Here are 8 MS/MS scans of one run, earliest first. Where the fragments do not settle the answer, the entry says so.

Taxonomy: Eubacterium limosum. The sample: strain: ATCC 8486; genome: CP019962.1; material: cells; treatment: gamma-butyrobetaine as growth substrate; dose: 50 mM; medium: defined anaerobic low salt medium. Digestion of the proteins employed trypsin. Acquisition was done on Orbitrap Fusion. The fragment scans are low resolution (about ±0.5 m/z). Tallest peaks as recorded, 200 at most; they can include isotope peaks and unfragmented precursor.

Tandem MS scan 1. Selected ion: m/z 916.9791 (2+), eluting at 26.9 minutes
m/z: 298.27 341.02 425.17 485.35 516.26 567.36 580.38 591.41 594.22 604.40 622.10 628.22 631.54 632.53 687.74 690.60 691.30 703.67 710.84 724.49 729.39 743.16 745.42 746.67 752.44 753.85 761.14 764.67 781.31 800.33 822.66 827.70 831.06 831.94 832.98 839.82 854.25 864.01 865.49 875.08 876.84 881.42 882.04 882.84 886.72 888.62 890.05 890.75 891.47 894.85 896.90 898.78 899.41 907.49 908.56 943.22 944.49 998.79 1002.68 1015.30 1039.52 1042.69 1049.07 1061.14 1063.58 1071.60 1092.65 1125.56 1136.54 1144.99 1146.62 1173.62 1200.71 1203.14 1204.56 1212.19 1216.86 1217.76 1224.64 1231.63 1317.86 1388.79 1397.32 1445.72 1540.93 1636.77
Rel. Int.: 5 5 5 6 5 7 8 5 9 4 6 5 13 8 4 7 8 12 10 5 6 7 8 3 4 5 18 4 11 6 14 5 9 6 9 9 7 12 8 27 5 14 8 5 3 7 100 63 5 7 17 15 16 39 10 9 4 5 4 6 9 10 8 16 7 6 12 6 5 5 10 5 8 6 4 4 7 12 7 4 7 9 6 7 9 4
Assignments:
| m/z | ion |
|---|---|
| 516.26 | y5 |
| 591.41 | b6 |
| 631.54 | y6 |
| 800.33 | b8-18 |
| 888.62 | y19^2 |
| 907.49 | parent-18^2 |
| 944.49 | y11 |
| 1042.69 | b12-18 |
| 1125.56 | y13-18 |
| 1224.64 | y14-18 |
| 1388.79 | b16 |
| 1445.72 | b17 |
| 1540.93 | b18-18 |
Likeliest peptide: GIYVASVQAGGGAAN[Deamidated]AGIQK - very likely
Precursor error: +0.4 ppm | Matched intensity: 15% | Order taken from the database: I2-S6, V7-A9, G10-A14, I18-K20

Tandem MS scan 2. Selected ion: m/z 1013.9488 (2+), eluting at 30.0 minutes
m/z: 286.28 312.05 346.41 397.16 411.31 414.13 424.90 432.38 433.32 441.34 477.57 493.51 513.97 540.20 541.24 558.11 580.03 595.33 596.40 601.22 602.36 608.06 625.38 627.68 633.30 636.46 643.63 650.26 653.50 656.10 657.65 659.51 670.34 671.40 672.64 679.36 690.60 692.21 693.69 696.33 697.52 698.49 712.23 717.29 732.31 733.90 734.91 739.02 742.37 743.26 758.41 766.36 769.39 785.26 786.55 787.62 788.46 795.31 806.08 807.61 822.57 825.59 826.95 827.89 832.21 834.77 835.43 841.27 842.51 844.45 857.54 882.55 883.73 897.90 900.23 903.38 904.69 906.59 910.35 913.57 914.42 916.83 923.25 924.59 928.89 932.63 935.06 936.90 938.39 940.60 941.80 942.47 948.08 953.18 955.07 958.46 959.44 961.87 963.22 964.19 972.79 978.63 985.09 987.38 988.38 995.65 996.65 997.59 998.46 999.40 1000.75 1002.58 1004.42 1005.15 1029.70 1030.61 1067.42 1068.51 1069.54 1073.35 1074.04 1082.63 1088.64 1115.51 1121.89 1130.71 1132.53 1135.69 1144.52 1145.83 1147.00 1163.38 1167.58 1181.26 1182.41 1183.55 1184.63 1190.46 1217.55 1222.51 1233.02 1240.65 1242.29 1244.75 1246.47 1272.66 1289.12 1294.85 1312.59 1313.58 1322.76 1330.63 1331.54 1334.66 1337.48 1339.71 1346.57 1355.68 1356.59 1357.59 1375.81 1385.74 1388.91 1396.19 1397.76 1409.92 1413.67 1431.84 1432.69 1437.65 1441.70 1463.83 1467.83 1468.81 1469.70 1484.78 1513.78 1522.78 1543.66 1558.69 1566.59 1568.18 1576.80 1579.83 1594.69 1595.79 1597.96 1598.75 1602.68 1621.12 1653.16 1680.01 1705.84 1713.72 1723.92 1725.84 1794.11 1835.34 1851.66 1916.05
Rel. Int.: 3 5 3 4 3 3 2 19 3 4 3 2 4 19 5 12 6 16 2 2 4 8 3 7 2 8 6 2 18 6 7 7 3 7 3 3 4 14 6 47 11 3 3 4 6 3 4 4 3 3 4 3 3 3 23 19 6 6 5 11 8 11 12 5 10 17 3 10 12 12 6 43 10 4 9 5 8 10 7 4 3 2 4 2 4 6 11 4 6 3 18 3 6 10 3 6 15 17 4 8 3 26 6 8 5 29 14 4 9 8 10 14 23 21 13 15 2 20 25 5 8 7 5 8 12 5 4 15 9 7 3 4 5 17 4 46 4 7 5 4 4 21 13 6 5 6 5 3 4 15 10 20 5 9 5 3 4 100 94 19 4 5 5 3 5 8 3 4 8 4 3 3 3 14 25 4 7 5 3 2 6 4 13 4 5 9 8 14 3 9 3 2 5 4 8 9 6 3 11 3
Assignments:
| m/z | ion |
|---|---|
| 411.31 | b4-18 |
| 432.38 | y3 |
| 433.32 | y3 iso1 |
| 595.33 | y4 |
| 596.40 | y4 iso1 |
| 653.50 | b6-18 |
| 671.40 | b6 |
| 679.36 | y5-17 |
| 696.33 | y5 |
| 697.52 | y5 iso1 |
| 769.39 | b7-17 |
| 786.55 | b7 |
| 825.59 | b8-18 or y6 |
| 882.55 | y7 |
| 883.73 | y7 iso1 |
| 940.60 | b9-18 |
| 958.46 | b9 |
| 1004.42 | parent-18^2 |
| 1029.70 | b10 |
| 1068.51 | y9 |
| 1144.52 | b11 |
| 1183.55 | y10 |
| 1240.65 | y11 |
| 1312.59 | b13-18 |
| 1313.58 | b13-17 |
| 1330.63 | b13 |
| 1331.54 | b13 iso1 |
| 1355.68 | y12 |
| 1356.59 | y12 iso1 |
| 1413.67 | b14-18 |
| 1431.84 | b14 |
| 1468.81 | y13 |
| 1576.80 | b15-18 |
| 1579.83 | y14-18 |
| 1594.69 | b15 |
| 1705.84 | b16-18 |
| 1723.92 | b16 |
Likeliest peptide: SLLDEIN[Deamidated]GDADGETYEQR via the M+1 peak - very likely
Matched intensity: 37% | Organism: Eubacterium limosum | Order taken from the database: S1-E5, G12-E13, Q17-R18

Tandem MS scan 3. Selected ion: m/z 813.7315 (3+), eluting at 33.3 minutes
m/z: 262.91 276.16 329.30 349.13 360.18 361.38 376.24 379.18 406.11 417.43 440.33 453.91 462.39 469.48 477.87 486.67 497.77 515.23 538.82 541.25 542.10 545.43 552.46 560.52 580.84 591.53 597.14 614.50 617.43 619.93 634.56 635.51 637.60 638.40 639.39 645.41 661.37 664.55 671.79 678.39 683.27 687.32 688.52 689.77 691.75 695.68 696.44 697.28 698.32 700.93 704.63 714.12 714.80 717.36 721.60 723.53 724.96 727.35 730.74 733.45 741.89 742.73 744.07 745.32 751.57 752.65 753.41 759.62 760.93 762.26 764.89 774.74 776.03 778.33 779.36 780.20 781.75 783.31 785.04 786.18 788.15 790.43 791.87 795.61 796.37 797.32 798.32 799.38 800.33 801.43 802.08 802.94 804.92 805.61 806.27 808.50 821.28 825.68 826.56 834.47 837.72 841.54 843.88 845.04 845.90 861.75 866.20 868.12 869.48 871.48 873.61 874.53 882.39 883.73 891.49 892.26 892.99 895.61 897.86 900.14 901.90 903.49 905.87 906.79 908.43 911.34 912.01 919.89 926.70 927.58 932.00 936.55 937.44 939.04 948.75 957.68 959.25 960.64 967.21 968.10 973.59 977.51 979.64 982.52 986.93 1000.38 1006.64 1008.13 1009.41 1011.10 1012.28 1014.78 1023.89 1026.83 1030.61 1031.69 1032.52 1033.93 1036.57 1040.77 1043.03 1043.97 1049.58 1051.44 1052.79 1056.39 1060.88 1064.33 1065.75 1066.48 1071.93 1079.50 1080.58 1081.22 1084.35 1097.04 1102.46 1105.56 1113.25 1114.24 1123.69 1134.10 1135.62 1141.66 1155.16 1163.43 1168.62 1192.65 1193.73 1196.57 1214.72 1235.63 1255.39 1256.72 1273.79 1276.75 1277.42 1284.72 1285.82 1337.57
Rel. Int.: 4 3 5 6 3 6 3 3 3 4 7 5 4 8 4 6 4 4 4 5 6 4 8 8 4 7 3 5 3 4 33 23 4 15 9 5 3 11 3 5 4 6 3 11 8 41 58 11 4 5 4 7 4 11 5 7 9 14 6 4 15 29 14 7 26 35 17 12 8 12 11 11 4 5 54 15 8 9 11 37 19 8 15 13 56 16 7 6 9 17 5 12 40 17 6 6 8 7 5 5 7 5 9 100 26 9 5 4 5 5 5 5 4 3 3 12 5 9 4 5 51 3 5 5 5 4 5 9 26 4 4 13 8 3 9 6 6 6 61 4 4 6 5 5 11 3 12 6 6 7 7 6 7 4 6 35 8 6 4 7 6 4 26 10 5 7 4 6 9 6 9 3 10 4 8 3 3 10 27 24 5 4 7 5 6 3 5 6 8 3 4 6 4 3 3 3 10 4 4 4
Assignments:
| m/z | ion |
|---|---|
| 638.40 | y11^2 or b5 |
| 695.68 | y12^2 |
| 752.65 | y13^2 |
| 802.94 | b14-18^2 |
| 845.04 | y15^2 |
| 861.75 | b15^2 |
| 901.90 | y16^2 |
| 936.55 | b8 |
| 937.44 | b8 iso1 |
| 967.21 | y17^2 |
| 1031.69 | y18^2 |
| 1049.58 | b9 |
| 1051.44 | y9 |
| 1113.25 | y19^2 |
Likeliest peptide: LTYEMIGQIN[Deamidated]SHM[Oxidation]SVLEDITK - very likely
Precursor error: +0.7 ppm | Matched intensity: 22% | Order taken from the database: L1-T2, G7-Q8, N10-H12, M13-V15, L16-K21

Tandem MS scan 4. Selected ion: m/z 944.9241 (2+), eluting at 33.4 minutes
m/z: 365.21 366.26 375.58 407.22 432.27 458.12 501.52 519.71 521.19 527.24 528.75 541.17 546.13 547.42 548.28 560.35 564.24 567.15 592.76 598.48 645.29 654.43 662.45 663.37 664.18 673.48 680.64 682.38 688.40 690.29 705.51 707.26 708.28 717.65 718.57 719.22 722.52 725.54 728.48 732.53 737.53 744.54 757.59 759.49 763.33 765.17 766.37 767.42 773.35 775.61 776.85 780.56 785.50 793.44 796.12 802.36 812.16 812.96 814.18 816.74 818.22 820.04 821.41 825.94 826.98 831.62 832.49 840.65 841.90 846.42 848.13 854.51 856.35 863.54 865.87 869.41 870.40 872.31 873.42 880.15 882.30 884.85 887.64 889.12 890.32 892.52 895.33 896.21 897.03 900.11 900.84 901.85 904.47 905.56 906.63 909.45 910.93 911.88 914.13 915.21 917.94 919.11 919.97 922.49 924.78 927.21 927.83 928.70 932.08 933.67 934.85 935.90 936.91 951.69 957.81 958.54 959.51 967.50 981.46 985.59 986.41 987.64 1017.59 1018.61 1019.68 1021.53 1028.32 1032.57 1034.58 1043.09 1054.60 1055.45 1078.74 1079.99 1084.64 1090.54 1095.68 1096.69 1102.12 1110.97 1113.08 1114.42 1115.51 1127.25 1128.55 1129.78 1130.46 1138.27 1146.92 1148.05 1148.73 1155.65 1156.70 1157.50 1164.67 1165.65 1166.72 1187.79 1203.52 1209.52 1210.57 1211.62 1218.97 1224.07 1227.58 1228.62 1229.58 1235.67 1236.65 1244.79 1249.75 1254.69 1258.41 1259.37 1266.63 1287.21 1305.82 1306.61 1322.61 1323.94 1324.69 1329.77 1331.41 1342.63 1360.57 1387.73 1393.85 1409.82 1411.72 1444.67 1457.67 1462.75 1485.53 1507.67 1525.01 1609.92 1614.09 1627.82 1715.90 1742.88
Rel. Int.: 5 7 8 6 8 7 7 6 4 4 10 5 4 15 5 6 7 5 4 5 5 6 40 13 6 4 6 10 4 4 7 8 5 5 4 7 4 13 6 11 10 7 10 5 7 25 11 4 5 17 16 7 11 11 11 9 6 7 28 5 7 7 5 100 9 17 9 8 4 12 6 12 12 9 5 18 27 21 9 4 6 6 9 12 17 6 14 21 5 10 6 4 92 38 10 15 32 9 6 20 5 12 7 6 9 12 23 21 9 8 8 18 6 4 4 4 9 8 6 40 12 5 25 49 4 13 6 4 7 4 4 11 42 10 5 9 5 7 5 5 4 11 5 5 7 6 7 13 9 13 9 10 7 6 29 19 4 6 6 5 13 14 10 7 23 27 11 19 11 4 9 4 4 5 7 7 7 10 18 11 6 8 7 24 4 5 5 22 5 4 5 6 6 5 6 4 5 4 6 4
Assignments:
| m/z | ion |
|---|---|
| 432.27 | y4 |
| 547.42 | y5 |
| 548.28 | y5 iso1 |
| 662.45 | y6 |
| 663.37 | y6 iso1 |
| 707.26 | b7-18 |
| 785.50 | y14^2 |
| 814.18 | y15^2 |
| 872.31 | b8 |
| 873.42 | b8 iso1 |
| 887.64 | y16^2 |
| 904.47 | y8 |
| 905.56 | y8 iso1 |
| 935.90 | parent-18^2 |
| 967.50 | b9-18 |
| 985.59 | b9 |
| 986.41 | b9 iso1 |
| 1017.59 | y9 |
| 1114.42 | b10 |
| 1115.51 | b10 iso1 |
| 1164.67 | y10 |
| 1165.65 | y10 iso1 |
| 1209.52 | b11-18 |
| 1227.58 | b11 |
| 1235.67 | y11 |
| 1236.65 | y11 iso1 |
| 1322.61 | y12 |
| 1324.69 | b12-18 |
| 1342.63 | b12 |
| 1409.82 | y13 |
| 1457.67 | b13 |
| 1627.82 | b15 |
Likeliest peptide: DFGC[Carbamidomethyl]SSAFIEIDN[Deamidated]GLSR - near certain
Precursor error: +1.5 ppm | Matched intensity: 28% | Order taken from the database: G14-L15, S16-R17

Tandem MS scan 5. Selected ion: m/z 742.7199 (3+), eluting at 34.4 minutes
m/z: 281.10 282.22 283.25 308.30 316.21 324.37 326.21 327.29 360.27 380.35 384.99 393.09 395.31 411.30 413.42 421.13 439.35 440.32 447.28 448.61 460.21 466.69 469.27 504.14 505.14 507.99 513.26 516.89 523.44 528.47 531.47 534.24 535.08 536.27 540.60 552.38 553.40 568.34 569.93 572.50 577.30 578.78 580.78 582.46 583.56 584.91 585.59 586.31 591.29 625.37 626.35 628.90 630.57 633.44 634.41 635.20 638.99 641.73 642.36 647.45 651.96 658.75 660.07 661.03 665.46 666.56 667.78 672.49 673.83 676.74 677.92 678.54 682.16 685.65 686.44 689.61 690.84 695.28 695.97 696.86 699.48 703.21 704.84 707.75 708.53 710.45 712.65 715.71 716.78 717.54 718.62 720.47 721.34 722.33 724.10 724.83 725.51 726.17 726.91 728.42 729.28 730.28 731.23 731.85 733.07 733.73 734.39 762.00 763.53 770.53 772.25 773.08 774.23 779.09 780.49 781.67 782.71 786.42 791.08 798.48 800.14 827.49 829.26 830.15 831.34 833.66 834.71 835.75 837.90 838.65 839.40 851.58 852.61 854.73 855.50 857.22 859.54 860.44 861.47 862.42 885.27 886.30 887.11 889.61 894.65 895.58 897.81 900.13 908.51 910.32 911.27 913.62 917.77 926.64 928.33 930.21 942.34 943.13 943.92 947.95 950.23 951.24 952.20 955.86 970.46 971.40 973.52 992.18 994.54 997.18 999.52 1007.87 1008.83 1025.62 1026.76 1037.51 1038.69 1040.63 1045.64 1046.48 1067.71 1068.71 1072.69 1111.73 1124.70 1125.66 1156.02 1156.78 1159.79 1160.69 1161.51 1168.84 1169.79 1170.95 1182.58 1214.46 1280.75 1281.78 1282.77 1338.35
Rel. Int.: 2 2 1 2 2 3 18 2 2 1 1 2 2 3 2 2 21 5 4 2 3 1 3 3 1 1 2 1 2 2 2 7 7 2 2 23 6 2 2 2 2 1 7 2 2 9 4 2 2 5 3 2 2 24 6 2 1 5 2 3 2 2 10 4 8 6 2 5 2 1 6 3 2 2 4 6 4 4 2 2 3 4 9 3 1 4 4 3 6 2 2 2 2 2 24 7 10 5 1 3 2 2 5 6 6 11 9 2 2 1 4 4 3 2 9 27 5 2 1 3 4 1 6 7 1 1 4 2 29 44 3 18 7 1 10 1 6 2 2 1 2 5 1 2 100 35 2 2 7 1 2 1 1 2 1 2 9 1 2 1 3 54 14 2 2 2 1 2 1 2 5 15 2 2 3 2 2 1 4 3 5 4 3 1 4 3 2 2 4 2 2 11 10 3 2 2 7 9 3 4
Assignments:
| m/z | ion |
|---|---|
| 326.21 | b3 |
| 439.35 | b4 |
| 440.32 | b4 iso1 |
| 552.38 | b5 |
| 553.40 | b5 iso1 |
| 647.45 | b6-18 |
| 660.07 | y11^2 |
| 665.46 | b6 |
| 724.10 | y13^2 |
| 780.49 | b7 |
| 781.67 | y14^2 |
| 798.48 | y6 |
| 837.90 | y15^2 |
| 855.50 | y7 |
| 894.65 | y16^2 |
| 908.51 | b9 |
| 951.24 | y17^2 |
| 970.46 | y8 |
| 971.40 | y8 iso1 |
| 1007.87 | y18^2 |
| 1045.64 | b10 |
| 1046.48 | b10 iso1 |
Likeliest peptide: DPIILIDGAHNPN[Deamidated]GIEYFVK - near certain
Precursor error: +0.5 ppm | Matched intensity: 36% | Order taken from the database: D1-P2, G8-A9, N11-P12, I15-K20

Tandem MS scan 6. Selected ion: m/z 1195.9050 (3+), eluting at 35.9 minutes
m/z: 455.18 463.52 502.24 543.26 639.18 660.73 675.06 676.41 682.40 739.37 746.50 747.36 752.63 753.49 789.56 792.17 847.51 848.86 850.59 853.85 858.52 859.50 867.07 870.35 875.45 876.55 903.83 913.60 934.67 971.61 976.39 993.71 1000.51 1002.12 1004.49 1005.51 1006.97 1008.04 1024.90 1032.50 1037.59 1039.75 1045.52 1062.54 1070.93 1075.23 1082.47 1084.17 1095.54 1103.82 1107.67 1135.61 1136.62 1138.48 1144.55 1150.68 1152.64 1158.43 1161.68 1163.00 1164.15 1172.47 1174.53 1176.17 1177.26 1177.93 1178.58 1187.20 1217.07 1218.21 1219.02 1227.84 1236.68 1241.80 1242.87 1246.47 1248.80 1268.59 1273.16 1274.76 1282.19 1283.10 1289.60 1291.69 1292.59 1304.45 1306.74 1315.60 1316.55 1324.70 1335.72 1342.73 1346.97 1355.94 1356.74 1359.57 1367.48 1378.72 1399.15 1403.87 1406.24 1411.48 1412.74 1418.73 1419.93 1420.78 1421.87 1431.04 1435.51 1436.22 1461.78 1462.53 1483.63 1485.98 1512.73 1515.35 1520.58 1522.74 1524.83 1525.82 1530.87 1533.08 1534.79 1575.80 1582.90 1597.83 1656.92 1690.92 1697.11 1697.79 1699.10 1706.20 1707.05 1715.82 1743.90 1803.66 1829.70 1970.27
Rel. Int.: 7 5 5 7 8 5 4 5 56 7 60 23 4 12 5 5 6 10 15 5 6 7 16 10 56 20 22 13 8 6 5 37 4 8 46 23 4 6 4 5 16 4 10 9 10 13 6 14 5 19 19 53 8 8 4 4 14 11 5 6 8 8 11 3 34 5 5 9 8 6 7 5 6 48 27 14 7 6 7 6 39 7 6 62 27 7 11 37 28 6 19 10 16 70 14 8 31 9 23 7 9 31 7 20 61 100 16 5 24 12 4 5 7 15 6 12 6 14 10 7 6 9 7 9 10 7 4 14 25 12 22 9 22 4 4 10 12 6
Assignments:
| m/z | ion |
|---|---|
| 746.50 | y6 |
| 747.36 | y6 iso1 |
| 848.86 | b16^2 |
| 858.52 | y7-17 |
| 875.45 | y7 |
| 876.55 | y7 iso1 |
| 913.60 | b17^2 |
| 1002.12 | y17^2 |
| 1004.49 | y8 |
| 1005.51 | y8 iso1 |
| 1037.59 | b10 |
| 1075.23 | b20-18^2 |
| 1084.17 | b20^2 |
| 1135.61 | y20^2 |
| 1152.64 | b11 |
| 1174.53 | y10 |
| 1217.07 | y21^2 |
| 1241.80 | b23^2 |
| 1274.76 | y22^2 |
| 1282.19 | b24-18^2 |
| 1315.60 | b12 |
| 1316.55 | b12 iso1 |
| 1355.94 | b25^2 |
| 1412.74 | b13 |
| 1418.73 | y12 |
| 1419.93 | b26^2 |
| 1435.51 | y25^2 |
| 1483.63 | b14 |
| 1582.90 | b15 |
| 1706.20 | b31^2 |
Likeliest peptide: LTDAESVHLADYPAVNEDLIDEAVEEPM[Oxidation]DLVR via the M+1 peak - near certain
Matched intensity: 37% | Organism: Eubacterium limosum | Order taken from the database: L1-V7, H8-A10, D18-I20, D21-E22, P27-V31

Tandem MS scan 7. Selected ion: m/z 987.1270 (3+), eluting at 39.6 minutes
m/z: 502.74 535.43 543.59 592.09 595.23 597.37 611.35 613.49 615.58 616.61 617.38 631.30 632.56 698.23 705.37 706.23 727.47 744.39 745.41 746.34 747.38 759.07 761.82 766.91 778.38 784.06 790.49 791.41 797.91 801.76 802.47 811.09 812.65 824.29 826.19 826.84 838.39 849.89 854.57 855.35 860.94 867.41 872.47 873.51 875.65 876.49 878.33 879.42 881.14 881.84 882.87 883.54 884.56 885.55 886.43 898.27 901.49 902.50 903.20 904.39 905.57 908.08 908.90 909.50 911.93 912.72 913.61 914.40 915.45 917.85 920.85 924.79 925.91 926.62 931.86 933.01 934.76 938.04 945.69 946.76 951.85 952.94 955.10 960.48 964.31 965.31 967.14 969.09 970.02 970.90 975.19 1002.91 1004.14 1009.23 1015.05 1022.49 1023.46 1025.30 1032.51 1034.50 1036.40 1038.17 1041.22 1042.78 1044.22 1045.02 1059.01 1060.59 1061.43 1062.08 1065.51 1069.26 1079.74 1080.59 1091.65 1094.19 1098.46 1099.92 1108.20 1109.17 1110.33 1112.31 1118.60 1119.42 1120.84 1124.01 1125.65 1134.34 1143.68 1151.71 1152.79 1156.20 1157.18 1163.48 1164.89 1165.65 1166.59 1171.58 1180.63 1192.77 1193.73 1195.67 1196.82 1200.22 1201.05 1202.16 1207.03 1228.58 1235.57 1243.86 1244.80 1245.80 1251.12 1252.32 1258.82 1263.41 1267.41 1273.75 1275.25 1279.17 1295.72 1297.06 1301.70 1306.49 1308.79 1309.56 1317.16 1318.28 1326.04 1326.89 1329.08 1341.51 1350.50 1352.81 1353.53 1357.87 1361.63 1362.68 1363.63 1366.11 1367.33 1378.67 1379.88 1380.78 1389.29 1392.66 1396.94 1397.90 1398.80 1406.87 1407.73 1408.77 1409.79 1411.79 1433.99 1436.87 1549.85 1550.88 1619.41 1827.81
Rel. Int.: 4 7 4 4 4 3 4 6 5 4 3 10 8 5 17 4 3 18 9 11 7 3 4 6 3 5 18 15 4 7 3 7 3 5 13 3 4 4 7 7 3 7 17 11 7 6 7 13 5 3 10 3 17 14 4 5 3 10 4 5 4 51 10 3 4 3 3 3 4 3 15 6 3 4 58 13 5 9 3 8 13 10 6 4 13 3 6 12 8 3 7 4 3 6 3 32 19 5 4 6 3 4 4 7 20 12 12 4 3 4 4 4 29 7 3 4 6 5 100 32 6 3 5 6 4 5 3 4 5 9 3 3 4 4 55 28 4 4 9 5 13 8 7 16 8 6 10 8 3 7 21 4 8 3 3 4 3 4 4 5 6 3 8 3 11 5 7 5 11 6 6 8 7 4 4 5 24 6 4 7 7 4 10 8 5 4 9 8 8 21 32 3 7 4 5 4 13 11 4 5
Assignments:
| m/z | ion |
|---|---|
| 631.30 | b6 |
| 744.39 | b7 |
| 745.41 | b7 iso1 |
| 872.47 | b9 |
| 873.51 | b9 iso1 |
| 882.87 | y16^2 |
| 964.31 | y17^2 |
| 969.09 | b19^2 |
| 1032.51 | b10 |
| 1108.20 | y20^2 |
| 1164.89 | b22^2 or y21^2 |
| 1193.73 | y10 |
| 1195.67 | b11 |
| 1196.82 | b11 iso1 |
| 1301.70 | y24^2 |
| 1308.79 | b12 |
| 1353.53 | y11 |
| 1361.63 | b13-18 |
| 1362.68 | b13-18 iso1 |
| 1549.85 | b15 |
| 1550.88 | b15 iso1 |
Likeliest peptide: DIETTALGAC[Carbamidomethyl]YLAGLGC[Carbamidomethyl]GIFEN[Deamidated]EDQIK - likely or DIETTALGAC[Carbamidomethyl]YLAGLGC[Carbamidomethyl]GIFENEDQ[Deamidated]IK - long shot
Positional isomers that this scan does not fully resolve.

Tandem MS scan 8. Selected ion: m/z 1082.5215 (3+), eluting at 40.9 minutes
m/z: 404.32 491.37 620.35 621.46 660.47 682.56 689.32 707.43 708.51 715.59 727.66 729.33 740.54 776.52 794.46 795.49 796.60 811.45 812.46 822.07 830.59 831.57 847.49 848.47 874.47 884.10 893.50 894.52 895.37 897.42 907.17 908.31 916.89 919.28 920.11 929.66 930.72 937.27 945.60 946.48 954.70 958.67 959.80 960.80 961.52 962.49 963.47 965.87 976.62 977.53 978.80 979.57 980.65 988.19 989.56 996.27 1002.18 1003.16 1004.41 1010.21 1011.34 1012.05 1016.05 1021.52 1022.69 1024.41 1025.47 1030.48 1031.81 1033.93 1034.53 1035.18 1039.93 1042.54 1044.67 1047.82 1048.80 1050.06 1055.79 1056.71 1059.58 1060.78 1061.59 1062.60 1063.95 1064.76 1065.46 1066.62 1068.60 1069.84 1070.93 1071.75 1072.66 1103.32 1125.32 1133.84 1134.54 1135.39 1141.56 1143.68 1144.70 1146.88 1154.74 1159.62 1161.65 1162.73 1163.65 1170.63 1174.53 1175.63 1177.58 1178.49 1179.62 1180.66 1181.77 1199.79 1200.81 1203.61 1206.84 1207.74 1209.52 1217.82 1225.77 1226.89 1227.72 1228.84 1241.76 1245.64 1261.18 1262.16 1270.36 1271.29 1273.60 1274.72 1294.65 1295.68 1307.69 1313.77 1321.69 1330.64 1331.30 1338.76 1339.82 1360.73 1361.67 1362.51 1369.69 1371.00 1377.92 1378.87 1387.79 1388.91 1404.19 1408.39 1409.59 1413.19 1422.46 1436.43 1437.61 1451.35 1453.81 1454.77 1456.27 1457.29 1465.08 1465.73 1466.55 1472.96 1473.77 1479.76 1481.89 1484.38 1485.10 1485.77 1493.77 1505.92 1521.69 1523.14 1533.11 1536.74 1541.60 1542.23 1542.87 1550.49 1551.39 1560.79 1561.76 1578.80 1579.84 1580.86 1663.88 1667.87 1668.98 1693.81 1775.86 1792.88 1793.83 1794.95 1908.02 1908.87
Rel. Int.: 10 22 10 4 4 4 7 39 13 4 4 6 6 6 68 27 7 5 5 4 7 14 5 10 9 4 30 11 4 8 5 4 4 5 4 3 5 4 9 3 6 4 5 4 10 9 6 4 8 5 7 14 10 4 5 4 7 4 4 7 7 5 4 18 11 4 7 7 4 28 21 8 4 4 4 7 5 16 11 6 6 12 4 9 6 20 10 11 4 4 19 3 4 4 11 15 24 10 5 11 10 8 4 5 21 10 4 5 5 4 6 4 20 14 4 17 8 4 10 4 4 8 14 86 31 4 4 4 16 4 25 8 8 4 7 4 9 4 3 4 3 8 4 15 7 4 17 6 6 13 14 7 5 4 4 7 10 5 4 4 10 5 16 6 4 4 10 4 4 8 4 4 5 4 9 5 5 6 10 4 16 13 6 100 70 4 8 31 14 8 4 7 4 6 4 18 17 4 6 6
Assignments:
| m/z | ion |
|---|---|
| 404.32 | y4 |
| 491.37 | y5 |
| 620.35 | y6 |
| 621.46 | y6 iso1 |
| 707.43 | y7 |
| 708.51 | y7 iso1 |
| 794.46 | y8 |
| 795.49 | y8 iso1 |
| 848.47 | b8 |
| 893.50 | y9 |
| 894.52 | y9 iso1 |
| 945.60 | b18-18^2 |
| 961.52 | b9-18 |
| 979.57 | b9 |
| 980.65 | b9 iso1 |
| 1021.52 | y10 |
| 1022.69 | y10 iso1 |
| 1033.93 | y20^2 |
| 1066.62 | b10 |
| 1134.54 | y22^2 |
| 1161.65 | b11-18 |
| 1162.73 | b11-18 iso1 |
| 1179.62 | b11 |
| 1180.66 | b11 iso1 |
| 1199.79 | y23^2 |
| 1217.82 | b23-18^2 |
| 1225.77 | y12 |
| 1226.89 | b23^2 |
| 1261.18 | b24-18^2 |
| 1270.36 | b24^2 |
| 1294.65 | b12 |
| 1295.68 | b12 iso1 |
| 1338.76 | y13 |
| 1339.82 | y13 iso1 |
| 1387.79 | y26^2 |
| 1453.81 | y14 |
| 1454.77 | y14 iso1 |
| 1456.27 | b28-18^2 |
| 1479.76 | b14 or y28^2 |
| 1493.77 | b29^2 |
| 1550.49 | b30^2 |
| 1578.80 | b15 |
| 1667.87 | y16 |
| 1668.98 | y16 iso1 |
| 1693.81 | b16 |
| 1792.88 | b17 |
| 1793.83 | b17 iso1 |
Likeliest peptide: SISAIDNFMSIN[Deamidated]NAVDVDLFGQVSSESSGIK - very likely or SISAIDNFMSINN[Deamidated]AVDVDLFGQVSSESSGIK - long shot
Positional isomers that this scan does not fully resolve.
Precursor error: -0.6 ppm | Matched intensity: 45% | Order taken from the database: S1-I5, D6-F8, N13-V15, F20-G21, S28-G29